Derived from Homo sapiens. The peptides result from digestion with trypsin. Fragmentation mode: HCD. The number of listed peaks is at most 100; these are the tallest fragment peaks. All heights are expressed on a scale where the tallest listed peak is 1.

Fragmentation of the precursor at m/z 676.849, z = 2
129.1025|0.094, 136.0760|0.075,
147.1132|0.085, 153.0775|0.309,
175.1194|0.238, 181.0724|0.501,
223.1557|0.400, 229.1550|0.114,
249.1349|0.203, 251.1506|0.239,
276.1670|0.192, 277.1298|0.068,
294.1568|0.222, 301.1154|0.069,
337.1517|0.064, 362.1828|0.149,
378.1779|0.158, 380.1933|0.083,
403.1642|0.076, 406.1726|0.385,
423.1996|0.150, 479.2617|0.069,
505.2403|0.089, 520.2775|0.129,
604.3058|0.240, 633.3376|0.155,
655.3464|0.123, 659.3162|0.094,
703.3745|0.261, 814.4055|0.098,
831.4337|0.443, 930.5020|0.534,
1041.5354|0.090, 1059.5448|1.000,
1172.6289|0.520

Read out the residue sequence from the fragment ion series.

A precursor at m/z 676.849 with charge 2+ means a neutral mass of 1351.683 Da.

y fragments, read from the C-terminus, starting with one water and one proton (19.018):
y1 175.1194: +156.1016 = R
y2 276.1670: +101.0476 = T
y ion 604.3058: +328.1388 = residues left unassigned
y ion 703.3745: +99.0687 = V
y ion 831.4337: +128.0592 = Q
y ion 930.5020: +99.0683 = V
y ion 1059.5448: +129.0428 = E
y ion 1172.6289: +113.0841 = L/I
From the final y ion to the whole peptide (MH+): 180.06 = H with the terminal +43.01

b-ion series, N-terminus onward, starting at 1.007 (a proton):
b1 181.0724: +180.0651 = H with the terminal +43.01
b2 294.1568: +113.0844 = L/I
b3 423.1996: +129.0428 = E

Result: (+43.01)-HLEVQV{328.1388}TR, incomplete where a mass is shown. Leu and Ile weigh the same, so both are written L.

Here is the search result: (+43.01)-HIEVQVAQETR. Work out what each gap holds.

328.1388 = AQE (calculated 328.138)
Its calculated mass is 1351.684 Da, and the precursor gives 1351.683.

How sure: 99%
Peaks accounted for: a1 at 153.08, y1 at 175.12, b1 at 181.07, y2 at 276.17, b2 at 294.16, b3 at 423.20, y5 at 604.31, y6 at 703.37, y7-NH3 at 814.41, y7 at 831.43, y8 at 930.50, y9-H2O at 1041.54, y9 at 1059.54, y10 at 1172.63